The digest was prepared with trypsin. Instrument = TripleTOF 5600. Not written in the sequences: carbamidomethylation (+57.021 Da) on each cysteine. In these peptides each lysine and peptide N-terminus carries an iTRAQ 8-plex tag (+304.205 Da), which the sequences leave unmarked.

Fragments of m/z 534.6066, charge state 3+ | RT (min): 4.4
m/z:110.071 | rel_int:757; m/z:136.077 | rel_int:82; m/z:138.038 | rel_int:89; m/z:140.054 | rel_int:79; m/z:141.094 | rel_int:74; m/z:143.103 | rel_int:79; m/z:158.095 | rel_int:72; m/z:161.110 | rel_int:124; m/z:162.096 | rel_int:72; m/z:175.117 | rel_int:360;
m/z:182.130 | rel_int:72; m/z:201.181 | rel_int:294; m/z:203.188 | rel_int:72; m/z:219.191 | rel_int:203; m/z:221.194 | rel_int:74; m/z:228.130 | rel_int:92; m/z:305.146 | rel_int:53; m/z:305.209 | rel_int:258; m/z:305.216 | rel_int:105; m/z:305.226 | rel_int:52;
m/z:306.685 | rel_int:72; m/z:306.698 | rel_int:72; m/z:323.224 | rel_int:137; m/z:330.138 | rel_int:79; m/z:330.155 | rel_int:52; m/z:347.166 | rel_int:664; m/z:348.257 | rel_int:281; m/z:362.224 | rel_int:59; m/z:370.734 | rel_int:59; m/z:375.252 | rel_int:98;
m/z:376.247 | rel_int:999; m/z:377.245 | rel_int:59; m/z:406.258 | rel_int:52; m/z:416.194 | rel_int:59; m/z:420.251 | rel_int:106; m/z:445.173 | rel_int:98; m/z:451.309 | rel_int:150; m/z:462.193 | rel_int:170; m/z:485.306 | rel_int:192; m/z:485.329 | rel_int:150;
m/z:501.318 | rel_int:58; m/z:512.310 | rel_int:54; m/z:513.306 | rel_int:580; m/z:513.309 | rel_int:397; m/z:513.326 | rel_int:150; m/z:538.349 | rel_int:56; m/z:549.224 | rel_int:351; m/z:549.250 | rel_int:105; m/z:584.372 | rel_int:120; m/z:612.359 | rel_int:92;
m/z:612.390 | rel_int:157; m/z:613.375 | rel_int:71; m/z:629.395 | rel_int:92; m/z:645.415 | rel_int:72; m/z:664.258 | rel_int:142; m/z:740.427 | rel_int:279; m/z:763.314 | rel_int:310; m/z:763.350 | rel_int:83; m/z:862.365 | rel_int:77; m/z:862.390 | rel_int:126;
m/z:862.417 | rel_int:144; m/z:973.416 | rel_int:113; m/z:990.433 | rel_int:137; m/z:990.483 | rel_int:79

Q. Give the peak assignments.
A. y1 +R (175.117), y3 +GN(deam) (347.166), y4 +N(deam) (462.193), y5 +S (549.224), y6 +D (664.258), y7 +V (763.314), y8 +V (862.390), y9 +Q (990.433), b1 +A (376.247), b2 +H (513.309), b3^2 +V (306.698), b4 +Q (740.427), b5^2 +V (420.251), y1-17 (158.095), y3-17 (330.138), y4-17 (445.173), y9-17 (973.416), a1 (348.257), a2 (485.306), a3 (584.372), imm(H) (110.071), whole tag (305.209)

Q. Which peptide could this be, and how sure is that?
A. AHVQVVDSN(deam)GN(deam)R
Probability correct: 99%

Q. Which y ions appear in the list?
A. y1, y3, y4, y5, y6, y7, y8 and y9.

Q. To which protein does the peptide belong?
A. Arachin Ahy-2 (Q647H3), residues 431 to 442; number of other genes with the same peptide: 12.